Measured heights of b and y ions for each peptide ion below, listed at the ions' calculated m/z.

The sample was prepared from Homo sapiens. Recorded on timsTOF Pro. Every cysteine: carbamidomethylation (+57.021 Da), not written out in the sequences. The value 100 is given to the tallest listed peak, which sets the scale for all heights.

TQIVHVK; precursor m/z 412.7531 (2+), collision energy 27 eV
<pre>
383.240 [100] = y3
442.266 [10] = b4
482.309 [46] = y4
595.393 [63] = y5
678.393 [37] = b6
723.451 [34] = y6
</pre>

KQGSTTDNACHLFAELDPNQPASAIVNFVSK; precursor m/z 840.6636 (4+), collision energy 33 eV
<pre>
480.282 [45] = y4
566.822 [48] = y11(2+)
594.325 [41] = y5
630.851 [55] = y12(2+)
657.299 [48] = b12(2+)
693.393 [28] = y6
718.337 [17] = b7
730.833 [39] = b13(2+)
736.399 [34] = y14(2+)
806.477 [32] = y7
830.873 [20] = b15(2+)
832.380 [56] = b8
887.415 [31] = b16(2+)
903.417 [8] = b9
944.928 [100] = b17(2+)
964.546 [19] = y9
1035.583 [31] = y10
1050.476 [33] = b19(2+)
1063.447 [22] = b10
1114.505 [32] = b20(2+)
1132.636 [15] = y11
1200.506 [17] = b11
1260.695 [40] = y12
1264.634 [24] = y23(2+)
1277.585 [28] = b24(2+)
1440.683 [14] = b27(2+)
</pre>

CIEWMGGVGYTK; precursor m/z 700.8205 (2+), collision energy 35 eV
<pre>
274.122 [30] = b2
403.165 [33] = b3
411.224 [33] = y3
468.245 [52] = y4
567.314 [36] = y5
589.244 [25] = b4
624.335 [30] = y6
681.357 [100] = y7
812.397 [69] = y8
998.476 [27] = y9
1127.519 [48] = y10
1240.603 [18] = y11
1254.528 [26] = b11
</pre>